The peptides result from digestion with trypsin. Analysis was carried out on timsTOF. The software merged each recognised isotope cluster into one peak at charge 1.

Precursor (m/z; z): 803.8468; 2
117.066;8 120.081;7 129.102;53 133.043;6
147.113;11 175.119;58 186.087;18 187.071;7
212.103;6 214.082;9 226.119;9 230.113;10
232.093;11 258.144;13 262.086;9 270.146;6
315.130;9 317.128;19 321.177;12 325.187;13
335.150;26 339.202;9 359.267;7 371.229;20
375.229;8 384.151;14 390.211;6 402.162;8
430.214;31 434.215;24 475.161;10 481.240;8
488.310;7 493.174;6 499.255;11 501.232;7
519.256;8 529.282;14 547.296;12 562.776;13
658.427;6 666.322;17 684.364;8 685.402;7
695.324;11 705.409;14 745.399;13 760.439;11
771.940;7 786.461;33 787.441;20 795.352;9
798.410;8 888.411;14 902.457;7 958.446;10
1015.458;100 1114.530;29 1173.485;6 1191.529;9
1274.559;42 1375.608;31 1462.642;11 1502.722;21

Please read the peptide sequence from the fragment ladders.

Precursor m/z 803.8468 at 2+ works out to 1605.679 Da neutral mass.

With water plus a proton (19.018) as the starting point, the y ladder from the C-terminus reads:
y1 175.119: +156.101 = R
y2 335.150: +160.031 = C(+57.02)
y3 434.215: +99.065 = V
y5 684.364: +250.149 = a gap that may be H + L/I (this step gives no order)
y6 798.410: +114.046 = N
y7 958.446: +160.036 = C(+57.02)
y8 1015.458: +57.012 = G
y9 1114.530: +99.072 = V
y10 1274.559: +160.029 = C(+57.02)
y11 1375.608: +101.049 = T
y12 1462.642: +87.034 = S
Last y ion to MH+: 144.04 = S with the terminal +57.02

b series, N-terminal residue first, counted from a proton (1.007):
b2 232.093: +231.086 = a gap that may be A + C(+57.02) (this step gives no order)
b4 493.174: +261.081 = a gap that may be C(+57.02) + T, or M(+15.99) + N (this step gives no order)
b? 1173.485: +680.311 = a gap, not read here
From the last b ion up to MH+ less water: 415.19 = a gap, not read here

The steps fix (+57.02)-SSTC(+57.02)VGC(+57.02)N(250.149 Da)VC(+57.02)R, where a mass stands for residues that they leave open.

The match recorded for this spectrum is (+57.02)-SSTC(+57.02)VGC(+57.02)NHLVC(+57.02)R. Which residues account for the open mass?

Gap 250.149 -> HL (250.143)
Its calculated mass is 1605.681 Da, and the precursor gives 1605.679.

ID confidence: 0.85
Fragment annotation: 117.066 [a1], 133.043 [C(cam) immonium], 175.119 [y1], 214.082 [b2-18], 232.093 [b2], 262.086 [int. TC(+57.02)], 315.130 [b3-18], 317.128 [int. C(+57.02)VG], 335.150 [y2], 434.215 [y3], 475.161 [b4-18], 493.174 [b4], 684.364 [y5], 798.410 [y6], 958.446 [y7], 1015.458 [y8], 1114.530 [y9], 1173.485 [b10], 1274.559 [y10], 1375.608 [y11], 1462.642 [y12]